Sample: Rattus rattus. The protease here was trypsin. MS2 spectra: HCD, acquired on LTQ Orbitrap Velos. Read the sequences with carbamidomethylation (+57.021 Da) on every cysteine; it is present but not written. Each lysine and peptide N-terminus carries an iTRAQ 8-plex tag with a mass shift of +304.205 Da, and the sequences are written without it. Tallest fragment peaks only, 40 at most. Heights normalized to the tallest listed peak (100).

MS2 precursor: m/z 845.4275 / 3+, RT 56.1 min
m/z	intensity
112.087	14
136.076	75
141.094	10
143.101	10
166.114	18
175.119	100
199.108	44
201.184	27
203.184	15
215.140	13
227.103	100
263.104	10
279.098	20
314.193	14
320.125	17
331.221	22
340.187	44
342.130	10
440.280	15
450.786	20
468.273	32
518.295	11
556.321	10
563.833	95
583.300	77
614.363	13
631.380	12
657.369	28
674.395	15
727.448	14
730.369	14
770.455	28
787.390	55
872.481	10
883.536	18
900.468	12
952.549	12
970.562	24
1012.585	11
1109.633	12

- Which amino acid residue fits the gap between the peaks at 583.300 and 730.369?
  The spacing comes out at 147.069. That corresponds to phenylalanine (F), residue mass 147.068.

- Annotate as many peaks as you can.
  175.119 (y1 +R) | 331.221 (y2 +R) | 166.114 (y2++) | 674.395 (y5 +TLE) | 450.786 (y7++ +II) | 563.833 (y9++ +PE) | 468.273 (b1 +Y) | 583.300 (b2 +D) | 730.369 (b3 +F) | 787.390 (b4 +G) | 314.193 (y2-NH3) | 556.321 (y4-NH3) | 657.369 (y5-NH3) | 770.455 (y6-NH3) | 883.536 (y7-NH3) | 1012.585 (y8-NH3) | 1109.633 (y9-NH3) | 440.280 (a1) | 199.108 (internal PE-CO) | 215.140 (internal IT) | 227.103 (internal PE) | 263.104 (internal DF) | 279.098 (internal YD) | 320.125 (internal DFG) | 340.187 (internal PEI) | 342.130 (internal DPE) | 112.087 (imm. R-NH3) | 136.076 (imm. Y)

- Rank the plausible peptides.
  YDFGIYDDDPEIITLERR 99%

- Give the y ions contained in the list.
  y1, y2, y5, y7 and y9.